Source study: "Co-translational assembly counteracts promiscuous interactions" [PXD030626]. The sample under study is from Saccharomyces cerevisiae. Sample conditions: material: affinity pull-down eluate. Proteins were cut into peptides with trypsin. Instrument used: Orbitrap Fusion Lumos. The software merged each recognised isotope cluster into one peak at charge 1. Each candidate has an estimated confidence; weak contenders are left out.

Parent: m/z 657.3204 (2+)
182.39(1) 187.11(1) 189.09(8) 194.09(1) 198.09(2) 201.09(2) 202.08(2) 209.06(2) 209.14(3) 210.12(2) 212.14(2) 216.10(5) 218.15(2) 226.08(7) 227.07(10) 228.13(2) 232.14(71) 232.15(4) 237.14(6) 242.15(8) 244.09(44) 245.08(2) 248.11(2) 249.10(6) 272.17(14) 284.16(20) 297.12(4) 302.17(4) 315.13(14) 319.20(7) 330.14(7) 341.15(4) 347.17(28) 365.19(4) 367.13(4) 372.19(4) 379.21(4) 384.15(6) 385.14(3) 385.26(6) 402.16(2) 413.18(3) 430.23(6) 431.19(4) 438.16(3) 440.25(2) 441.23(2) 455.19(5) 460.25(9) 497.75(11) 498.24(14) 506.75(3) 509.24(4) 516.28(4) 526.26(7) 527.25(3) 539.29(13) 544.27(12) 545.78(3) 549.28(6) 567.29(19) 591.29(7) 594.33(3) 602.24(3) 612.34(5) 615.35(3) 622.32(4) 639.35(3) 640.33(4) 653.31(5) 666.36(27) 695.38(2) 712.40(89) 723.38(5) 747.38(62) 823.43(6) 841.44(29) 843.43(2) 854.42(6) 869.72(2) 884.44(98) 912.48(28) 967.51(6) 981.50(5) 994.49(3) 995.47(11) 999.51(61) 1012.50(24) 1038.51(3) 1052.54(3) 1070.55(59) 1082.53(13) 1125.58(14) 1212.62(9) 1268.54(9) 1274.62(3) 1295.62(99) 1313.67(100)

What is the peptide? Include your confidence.
DQASAEPTEIPR
Confidence: almost certain, 99%

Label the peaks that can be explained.
* 216.10 = a2+
* 226.08 = b2-H2O+
* 227.07 = b2-NH3+
* 244.09 = b2+
* 272.17 = y2+
* 297.12 = b3-H2O+
* 315.13 = b3+
* 384.15 = b4-H2O+
* 385.14 = b4-NH3+
* 385.26 = y3+
* 402.16 = b4+
* 441.23 = internal PTEI
* 455.19 = b5-H2O+
* 591.29 = y11-NH3++
* 602.24 = b6+
* 615.35 = y5+
* 695.38 = y6-NH3+
* 712.40 = y6+
* 823.43 = y7-H2O+
* 841.44 = y7+
* 912.48 = y8+
* 981.50 = y9-H2O+
* 999.51 = y9+
* 1052.54 = y10-H2O+
* 1070.55 = y10+

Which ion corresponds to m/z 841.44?
That peak, m/z 841.44, is y7+: the last 7 residues (EPTEIPR), charge 1+.

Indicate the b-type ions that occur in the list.
b2, b3, b4 and b6.

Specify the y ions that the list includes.
y2, y3, y5, y6, y7, y8, y9 and y10.